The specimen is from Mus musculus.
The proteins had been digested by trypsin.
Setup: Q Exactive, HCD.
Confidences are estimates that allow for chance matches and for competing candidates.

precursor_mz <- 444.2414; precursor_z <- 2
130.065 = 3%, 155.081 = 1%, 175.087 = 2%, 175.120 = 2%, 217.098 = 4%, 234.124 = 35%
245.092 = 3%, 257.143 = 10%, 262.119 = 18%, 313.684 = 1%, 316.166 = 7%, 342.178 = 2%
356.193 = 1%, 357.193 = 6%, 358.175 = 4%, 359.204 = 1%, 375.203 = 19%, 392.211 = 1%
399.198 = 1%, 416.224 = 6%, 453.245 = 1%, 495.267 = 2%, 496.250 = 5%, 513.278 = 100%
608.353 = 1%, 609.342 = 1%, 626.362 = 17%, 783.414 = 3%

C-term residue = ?
Arginine, i.e. R.

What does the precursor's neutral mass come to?
First m/z − 1.00728, then × 2: 886.468 Da.

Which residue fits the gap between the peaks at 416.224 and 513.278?
A residue mass of 97.053, that of proline (P), matches the observed gap of 97.054.

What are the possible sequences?
1) NFLPGPSR (firm, 99%)

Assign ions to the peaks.
155.081 (internal PG) | 175.120 (y1+) | 234.124 (a2+) | 245.092 (b2-NH3+) | 257.143 (y5++) | 262.119 (b2+) | 313.684 (y6++) | 342.178 (y3-NH3+) | 357.193 (b3-H2O+) | 358.175 (b3-NH3+) | 359.204 (y3+) | 375.203 (b3+) | 399.198 (y4-NH3+) | 416.224 (y4+) | 495.267 (y5-H2O+) | 496.250 (y5-NH3+) | 513.278 (y5+) | 608.353 (y6-H2O+) | 609.342 (y6-NH3+) | 626.362 (y6+)

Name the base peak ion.
The peak at m/z 513.278 belongs to y5+, i.e. the last 5 residues (PGPSR), charge 1+.

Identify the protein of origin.
Carboxypeptidase Z (Cpz, Q8R4V4), residues 595 to 602.